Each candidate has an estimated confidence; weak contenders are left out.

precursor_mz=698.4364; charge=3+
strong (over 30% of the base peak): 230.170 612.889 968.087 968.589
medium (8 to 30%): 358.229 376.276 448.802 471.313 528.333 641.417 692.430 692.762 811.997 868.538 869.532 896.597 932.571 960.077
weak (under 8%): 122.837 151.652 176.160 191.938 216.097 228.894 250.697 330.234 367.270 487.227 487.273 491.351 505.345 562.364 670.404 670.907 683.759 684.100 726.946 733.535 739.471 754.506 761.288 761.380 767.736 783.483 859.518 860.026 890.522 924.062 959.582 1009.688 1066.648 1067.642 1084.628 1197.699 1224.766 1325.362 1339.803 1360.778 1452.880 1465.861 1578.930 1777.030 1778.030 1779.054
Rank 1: (tmt)-QLGILDTNIYK(tmt)K(tmt)
Assignment confidence: almost certain, 99%
Mods: a TMT 6/10/11-plex tag on the N-terminus, a TMT 6/10/11-plex tag on K11 and a TMT 6/10/11-plex tag on K12 | Calculated monoisotopic mass: 2092.2865 Da | Cleavages seen: 11 of 11 | Neutral mass: 2092.287 Da
Peaks accounted for:
ion	m/z
internal-TN	216.10
intact tag	230.17
a1	330.23
b1	358.23
y2^2	367.27
y1	376.28
y3^2	448.80
b2	471.31
y4^2	505.35
b3	528.33
y5^2	562.36
y6^2	612.89
b4	641.42
y7^2	670.40
y7^2 iso1	670.91
p-H2O^3	692.43
p-NH3^3	692.76
y8^2	726.95
y2	733.54
b5	754.51
y9^2	783.48
y10^2	812.00
b11^2	859.52
y11-NH3^2	860.03
y11^2	868.54
b6	869.53
y3	896.60
y4	1009.69
b8	1084.63
b9	1197.70
y6	1224.77
y7	1339.80
b10	1360.78
y8	1452.88

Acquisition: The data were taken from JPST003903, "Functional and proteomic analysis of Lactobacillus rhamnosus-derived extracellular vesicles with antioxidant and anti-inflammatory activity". This one is from Lacticaseibacillus rhamnosus. Recorded for this sample: strain: BS-Pro-8 (KCTC 15876BP); material: bacterial vesicles (extracellular vesicles and cell-derived vesicles, pooled); method: TMT 6-plex, nano-LC C18, Orbitrap Exploris 480; tmt channels: extracellular vesicles and cell-derived vesicles. The proteins were cleaved with trypsin. Fragmentation was done with HCD.